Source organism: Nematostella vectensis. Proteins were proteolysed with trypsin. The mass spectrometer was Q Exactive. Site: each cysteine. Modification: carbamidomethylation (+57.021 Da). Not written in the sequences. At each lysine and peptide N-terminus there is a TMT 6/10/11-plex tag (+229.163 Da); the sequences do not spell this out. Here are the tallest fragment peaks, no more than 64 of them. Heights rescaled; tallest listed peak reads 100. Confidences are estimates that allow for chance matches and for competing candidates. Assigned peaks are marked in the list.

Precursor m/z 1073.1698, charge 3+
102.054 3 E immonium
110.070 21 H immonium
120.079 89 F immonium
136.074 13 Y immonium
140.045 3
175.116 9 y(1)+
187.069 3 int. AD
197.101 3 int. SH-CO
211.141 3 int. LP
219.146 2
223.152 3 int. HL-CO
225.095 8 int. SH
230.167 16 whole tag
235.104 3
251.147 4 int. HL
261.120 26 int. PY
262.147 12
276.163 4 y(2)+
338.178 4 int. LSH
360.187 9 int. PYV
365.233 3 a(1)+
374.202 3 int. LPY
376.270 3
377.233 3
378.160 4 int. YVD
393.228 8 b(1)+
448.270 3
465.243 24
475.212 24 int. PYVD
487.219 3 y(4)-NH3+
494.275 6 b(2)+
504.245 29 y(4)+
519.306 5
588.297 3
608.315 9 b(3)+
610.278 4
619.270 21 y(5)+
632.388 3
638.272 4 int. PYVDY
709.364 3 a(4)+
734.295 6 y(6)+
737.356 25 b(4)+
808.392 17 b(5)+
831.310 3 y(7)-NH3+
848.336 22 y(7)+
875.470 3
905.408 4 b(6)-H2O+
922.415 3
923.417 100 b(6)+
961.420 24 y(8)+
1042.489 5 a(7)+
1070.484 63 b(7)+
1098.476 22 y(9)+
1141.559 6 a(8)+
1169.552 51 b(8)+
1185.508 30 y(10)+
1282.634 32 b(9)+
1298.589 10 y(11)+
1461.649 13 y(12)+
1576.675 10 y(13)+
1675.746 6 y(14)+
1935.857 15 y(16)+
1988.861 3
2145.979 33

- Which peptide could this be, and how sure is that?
  1) YTNEADFVLPYVDYLSHLNDDNNTR (prob. 0.90)